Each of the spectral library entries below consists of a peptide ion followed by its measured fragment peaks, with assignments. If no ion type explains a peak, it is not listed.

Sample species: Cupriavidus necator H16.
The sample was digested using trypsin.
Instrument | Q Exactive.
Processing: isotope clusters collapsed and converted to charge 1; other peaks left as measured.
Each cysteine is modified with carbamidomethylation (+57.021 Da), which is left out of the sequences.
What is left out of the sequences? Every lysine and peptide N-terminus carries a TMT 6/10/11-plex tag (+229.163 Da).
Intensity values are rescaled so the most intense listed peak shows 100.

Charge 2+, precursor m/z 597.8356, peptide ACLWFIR
112.088,"8" (imm R-NH3)
120.082,"49" (imm F)
158.094,"66" (y1-NH3)
159.093,"31" (imm W)
175.120,"73" (y1)
230.172,"65" (whole tag)
271.178,"55" (y2-NH3)
273.215,"7" (a1)
288.205,"5" (y2)
301.209,"11" (b1)
461.240,"18" (b2)
546.332,"10" (a3)
574.325,"32" (b3)
732.411,"8" (a4)
760.404,"28" (b4)
907.472,"17" (b5)
1194.672,"100" (precursor)
Chance of being right: 99%